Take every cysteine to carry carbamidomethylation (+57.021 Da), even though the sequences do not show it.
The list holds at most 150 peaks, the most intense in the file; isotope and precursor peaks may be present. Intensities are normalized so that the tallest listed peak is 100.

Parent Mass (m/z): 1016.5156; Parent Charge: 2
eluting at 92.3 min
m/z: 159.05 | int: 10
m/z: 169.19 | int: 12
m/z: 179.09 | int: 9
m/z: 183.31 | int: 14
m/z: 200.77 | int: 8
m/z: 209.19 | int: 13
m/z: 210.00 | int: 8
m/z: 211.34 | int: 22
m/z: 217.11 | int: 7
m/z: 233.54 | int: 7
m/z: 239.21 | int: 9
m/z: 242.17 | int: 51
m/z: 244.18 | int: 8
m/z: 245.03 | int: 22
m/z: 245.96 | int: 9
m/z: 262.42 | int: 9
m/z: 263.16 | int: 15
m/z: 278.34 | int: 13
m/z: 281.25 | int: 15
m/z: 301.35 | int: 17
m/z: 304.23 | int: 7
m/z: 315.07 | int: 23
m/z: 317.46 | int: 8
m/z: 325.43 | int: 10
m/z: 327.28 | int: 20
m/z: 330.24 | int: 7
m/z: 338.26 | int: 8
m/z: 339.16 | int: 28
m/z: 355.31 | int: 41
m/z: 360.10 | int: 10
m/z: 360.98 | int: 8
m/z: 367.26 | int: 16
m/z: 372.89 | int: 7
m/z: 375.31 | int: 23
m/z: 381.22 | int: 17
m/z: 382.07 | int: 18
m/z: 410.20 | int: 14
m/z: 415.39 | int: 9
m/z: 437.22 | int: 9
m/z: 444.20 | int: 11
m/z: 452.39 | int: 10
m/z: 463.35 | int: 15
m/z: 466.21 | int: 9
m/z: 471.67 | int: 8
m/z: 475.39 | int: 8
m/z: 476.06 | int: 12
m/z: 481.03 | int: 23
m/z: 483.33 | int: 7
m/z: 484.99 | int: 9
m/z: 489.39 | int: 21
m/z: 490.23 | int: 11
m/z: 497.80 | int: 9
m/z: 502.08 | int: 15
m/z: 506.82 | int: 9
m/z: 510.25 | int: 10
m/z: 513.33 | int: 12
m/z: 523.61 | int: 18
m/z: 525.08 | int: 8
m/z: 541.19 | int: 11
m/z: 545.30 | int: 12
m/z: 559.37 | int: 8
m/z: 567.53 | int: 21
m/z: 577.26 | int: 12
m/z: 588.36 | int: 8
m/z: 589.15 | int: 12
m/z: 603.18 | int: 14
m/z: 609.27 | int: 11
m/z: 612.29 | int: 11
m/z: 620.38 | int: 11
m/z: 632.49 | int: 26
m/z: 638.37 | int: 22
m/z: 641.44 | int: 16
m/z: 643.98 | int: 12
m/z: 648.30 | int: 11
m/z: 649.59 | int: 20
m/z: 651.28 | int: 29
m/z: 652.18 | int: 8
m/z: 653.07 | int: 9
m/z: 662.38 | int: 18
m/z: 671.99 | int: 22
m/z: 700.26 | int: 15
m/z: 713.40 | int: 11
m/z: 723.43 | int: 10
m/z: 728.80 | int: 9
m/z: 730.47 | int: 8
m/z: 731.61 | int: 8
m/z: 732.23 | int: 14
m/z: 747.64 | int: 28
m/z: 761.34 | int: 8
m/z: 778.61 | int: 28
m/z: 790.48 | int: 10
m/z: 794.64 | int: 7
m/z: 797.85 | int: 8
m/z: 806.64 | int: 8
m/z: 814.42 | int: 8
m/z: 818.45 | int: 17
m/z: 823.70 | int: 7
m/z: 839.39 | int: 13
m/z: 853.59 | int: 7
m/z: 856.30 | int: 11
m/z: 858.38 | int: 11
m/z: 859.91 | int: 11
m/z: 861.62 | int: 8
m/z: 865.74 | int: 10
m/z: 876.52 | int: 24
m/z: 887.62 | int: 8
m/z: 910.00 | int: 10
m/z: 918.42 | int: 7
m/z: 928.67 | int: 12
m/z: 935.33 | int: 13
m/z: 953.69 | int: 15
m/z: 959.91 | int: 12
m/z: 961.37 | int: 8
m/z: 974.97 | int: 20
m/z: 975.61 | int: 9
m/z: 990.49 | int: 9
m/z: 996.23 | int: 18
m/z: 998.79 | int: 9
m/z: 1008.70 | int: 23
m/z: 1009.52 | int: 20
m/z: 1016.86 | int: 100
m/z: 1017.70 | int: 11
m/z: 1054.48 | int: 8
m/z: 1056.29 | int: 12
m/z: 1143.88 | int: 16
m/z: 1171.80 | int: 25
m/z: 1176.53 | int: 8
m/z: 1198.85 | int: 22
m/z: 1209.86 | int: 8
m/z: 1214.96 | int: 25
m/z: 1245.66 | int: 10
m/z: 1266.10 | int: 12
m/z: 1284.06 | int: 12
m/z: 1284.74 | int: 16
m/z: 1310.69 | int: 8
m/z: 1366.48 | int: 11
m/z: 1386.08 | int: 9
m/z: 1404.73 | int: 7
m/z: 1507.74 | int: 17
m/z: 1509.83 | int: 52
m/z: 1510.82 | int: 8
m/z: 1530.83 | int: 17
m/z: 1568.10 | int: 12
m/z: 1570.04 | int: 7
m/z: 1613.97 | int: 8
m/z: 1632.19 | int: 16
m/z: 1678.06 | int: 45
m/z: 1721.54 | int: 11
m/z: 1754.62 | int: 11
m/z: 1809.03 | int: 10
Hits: {"LGAIPAPIQYPMGAENDFK": "99%"}
Molecular formula: C93H142N22O27S; Explained intensity: 13%; Taxon: Deinococcus radiodurans; Observed mass: 2031.017 Da; Order not shown by the fragments: L1-A3, I8-Q9, P11-G13, A14-K19
Labelled peaks:
y13: 1509.83
b3: 242.17
y15: 1678.06
b4: 355.31
y10: 1171.80
y9: 1008.70
b7: 620.38
b5: 452.39
y6: 723.43
b9: 861.62
y13 13C: 1510.82

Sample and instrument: Organism of origin: Deinococcus radiodurans R1 = ATCC 13939 = DSM 20539. Sample conditions: strain: R1 (ATCC 13939); material: whole-cell lysate; genotype: wild type; treatment: 8-oxoG-modified RNA bait; medium: TGY; time: harvested at OD600 0.8; extract: RNA affinity pull-down eluate. The peptides result from digestion with trypsin. The data were collected using HCD fragmentation. Fragment tolerance: 0.5 m/z.